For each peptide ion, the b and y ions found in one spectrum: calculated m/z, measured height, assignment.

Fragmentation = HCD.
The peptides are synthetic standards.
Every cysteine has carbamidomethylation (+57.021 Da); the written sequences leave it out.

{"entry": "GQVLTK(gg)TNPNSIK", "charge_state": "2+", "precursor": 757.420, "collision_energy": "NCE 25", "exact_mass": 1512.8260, "ms2": [[147.113, 11, "y1"], [186.087, 57, "b2"], [260.197, 7, "y2"], [285.156, 75, "b3"], [347.229, 8, "y3"], [398.240, 22, "b4"], [461.272, 3, "y4"], [499.287, 15, "b5"], [508.280, 3, "y8^2+"], [558.325, 44, "y5"], [558.804, 24, "y9^2+"], [615.346, 59, "y10^2+"], [627.826, 2, "b11^2+"], [664.880, 45, "y11^2+"], [672.367, 28, "y6"], [684.367, 2, "b12^2+"], [728.910, 7, "y12^2+"], [741.425, 18, "b6"], [773.415, 56, "y7"], [842.473, 12, "b7"], [956.516, 13, "b8"], [1015.553, 47, "y8"], [1116.601, 100, "y9"], [1167.612, 3, "b10"], [1229.685, 59, "y10"], [1254.644, 4, "b11"], [1328.753, 16, "y11"], [1367.728, 9, "b12"]]}

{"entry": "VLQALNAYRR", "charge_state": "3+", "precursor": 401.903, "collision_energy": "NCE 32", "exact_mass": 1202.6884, "ms2": [[175.119, 35, "y1"], [213.160, 9, "b2"], [283.164, 2, "y4^2+"], [331.220, 1, "y2"], [340.185, 8, "y5^2+"], [396.727, 13, "y6^2+"], [432.246, 48, "y7^2+"], [494.283, 2, "y3"], [496.275, 100, "y8^2+"], [552.817, 50, "y9^2+"], [565.320, 3, "y4"], [679.363, 6, "y5"], [792.448, 4, "y6"], [863.485, 3, "y7"]]}

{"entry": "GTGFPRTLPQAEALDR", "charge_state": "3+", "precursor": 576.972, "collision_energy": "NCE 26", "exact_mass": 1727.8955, "ms2": [[159.076, 8, "b2"], [175.119, 5, "y1"], [290.146, 3, "y2"], [337.677, 1, "y6^2+"], [363.166, 5, "b4"], [403.230, 7, "y3"], [415.730, 2, "b8^2+"], [450.233, 36, "y8^2+"], [464.256, 5, "b9^2+"], [474.267, 16, "y4"], [528.285, 7, "b10^2+"], [563.804, 7, "b11^2+"], [603.310, 18, "y5"], [628.325, 2, "b12^2+"], [635.349, 2, "y11^2+"], [674.347, 32, "y6"], [683.875, 100, "y12^2+"], [717.368, 2, "b7"], [757.410, 8, "y13^2+"], [777.899, 4, "b15^2+"], [785.920, 63, "y14^2+"], [802.405, 8, "y7"], [830.452, 29, "b8"], [899.458, 12, "y8"], [1055.563, 3, "b10"], [1126.600, 1, "b11"]]}

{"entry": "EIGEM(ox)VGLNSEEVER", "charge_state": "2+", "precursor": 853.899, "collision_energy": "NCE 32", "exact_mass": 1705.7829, "ms2": [[175.119, 11, "y1"], [243.134, 4, "b2"], [300.155, 3, "b3"], [304.162, 7, "y2"], [403.230, 8, "y3"], [429.198, 3, "b4"], [532.273, 8, "y4"], [576.233, 3, "b5"], [639.803, 1, "y11^2+"], [661.315, 6, "y5"], [675.302, 1, "b6"], [748.347, 18, "y6"], [862.390, 35, "y7"], [975.474, 18, "y8"], [1032.496, 100, "y9"], [1131.564, 36, "y10"], [1278.599, 9, "y11"], [1464.663, 7, "y13"]]}

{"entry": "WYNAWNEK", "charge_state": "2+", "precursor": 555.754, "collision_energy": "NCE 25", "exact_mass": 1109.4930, "ms2": [[147.113, 5, "y1"], [276.155, 4, "y2"], [350.150, 20, "b2"], [390.198, 19, "y3"], [462.714, 1, "y7^2+"], [464.193, 6, "b3"], [535.230, 3, "b4"], [576.278, 16, "y4"], [647.315, 22, "y5"], [761.358, 100, "y6"], [924.421, 39, "y7"]]}

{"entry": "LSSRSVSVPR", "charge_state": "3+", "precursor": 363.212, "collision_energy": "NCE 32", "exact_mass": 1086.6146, "ms2": [[175.119, 13, "y1"], [201.123, 2, "b2"], [272.172, 13, "y2"], [371.240, 2, "y3"], [444.257, 22, "b4"], [458.272, 13, "y4"], [487.773, 100, "y9^2+"], [557.341, 5, "y5"], [644.373, 12, "y6"], [717.389, 1, "b7"]]}

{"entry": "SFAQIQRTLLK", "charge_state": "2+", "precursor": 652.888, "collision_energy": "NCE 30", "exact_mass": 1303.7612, "ms2": [[147.113, 100, "y1"], [235.108, 75, "b2"], [260.197, 56, "y2"], [306.145, 38, "b3"], [373.281, 12, "y3"], [434.203, 31, "b4"], [466.751, 25, "b8^2+"], [474.329, 6, "y4"], [500.319, 31, "y8^2+"], [535.838, 81, "y9^2+"], [547.287, 12, "b5"], [630.430, 19, "y5"], [758.488, 44, "y6"], [831.447, 6, "b7"], [871.572, 50, "y7"], [932.495, 25, "b8"], [999.631, 31, "y8"], [1045.579, 62, "b9"], [1070.668, 44, "y9"], [1158.663, 62, "b10"]]}

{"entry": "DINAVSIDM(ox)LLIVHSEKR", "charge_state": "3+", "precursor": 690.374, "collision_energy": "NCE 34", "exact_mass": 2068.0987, "ms2": [[175.119, 41, "y1"], [229.118, 69, "b2"], [303.214, 39, "y2"], [328.677, 4, "y5^2+"], [343.161, 100, "b3"], [414.198, 68, "b4"], [432.257, 8, "y3"], [434.754, 3, "y7^2+"], [491.296, 6, "y8^2+"], [513.267, 5, "b5"], [519.289, 35, "y4"], [600.299, 5, "b6"], [621.355, 14, "y10^2+"], [656.347, 77, "y5"], [678.869, 26, "y11^2+"], [735.411, 15, "y12^2+"], [755.416, 99, "y6"], [778.927, 68, "y13^2+"], [828.461, 41, "y14^2+"], [863.980, 14, "y15^2+"], [868.500, 92, "y7"], [921.001, 14, "y16^2+"], [981.584, 60, "y8"], [1094.668, 19, "y9"], [1241.703, 7, "y10"], [1356.730, 12, "y11"], [1556.846, 4, "y13"]]}

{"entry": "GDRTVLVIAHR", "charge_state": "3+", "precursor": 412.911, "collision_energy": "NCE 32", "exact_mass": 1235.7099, "ms2": [[156.593, 4, "y2^2+"], [175.119, 39, "y1"], [192.111, 5, "y3^2+"], [248.653, 7, "y4^2+"], [265.140, 2, "b5^2+"], [298.187, 2, "y5^2+"], [312.178, 23, "y2"], [321.682, 2, "b6^2+"], [329.157, 7, "b3"], [383.215, 95, "y3"], [430.204, 11, "b4"], [496.299, 100, "y4"], [529.273, 53, "b5"], [595.367, 38, "y5"], [642.357, 90, "b6"], [708.452, 5, "y6"], [741.425, 43, "b7"], [854.509, 2, "b8"]]}

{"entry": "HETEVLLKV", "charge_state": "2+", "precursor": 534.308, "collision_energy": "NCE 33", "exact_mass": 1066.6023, "ms2": [[118.086, 2, "y1"], [246.181, 64, "y2"], [267.109, 48, "b2"], [359.265, 11, "y3"], [368.156, 8, "b3"], [472.349, 4, "y4"], [475.769, 2, "b8^2+"], [497.199, 28, "b4"], [571.418, 3, "y5"], [596.267, 77, "b5"], [709.352, 100, "b6"], [801.508, 9, "y7"], [822.436, 36, "b7"], [930.551, 8, "y8"]]}

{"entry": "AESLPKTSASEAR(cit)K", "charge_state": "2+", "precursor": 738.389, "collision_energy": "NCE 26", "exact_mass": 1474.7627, "ms2": [[147.113, 45, "y1"], [201.087, 17, "b2"], [288.119, 50, "b3"], [304.198, 14, "y2"], [375.235, 17, "y3"], [401.203, 16, "b4"], [504.278, 3, "y4"], [538.291, 85, "y10^2+"], [551.275, 8, "b11^2+"], [586.793, 9, "b12^2+"], [591.310, 6, "y5"], [594.833, 16, "y11^2+"], [626.351, 2, "b6"], [638.349, 85, "y12^2+"], [665.336, 3, "b13^2+"], [702.870, 7, "y13^2+"], [727.398, 10, "b7"], [749.379, 14, "y7"], [814.430, 3, "b8"], [850.427, 18, "y8"], [885.468, 6, "b9"], [972.500, 3, "b10"], [978.521, 7, "y9"], [1075.574, 100, "y10"], [1101.542, 17, "b11"], [1172.579, 21, "b12"], [1329.664, 9, "b13"]]}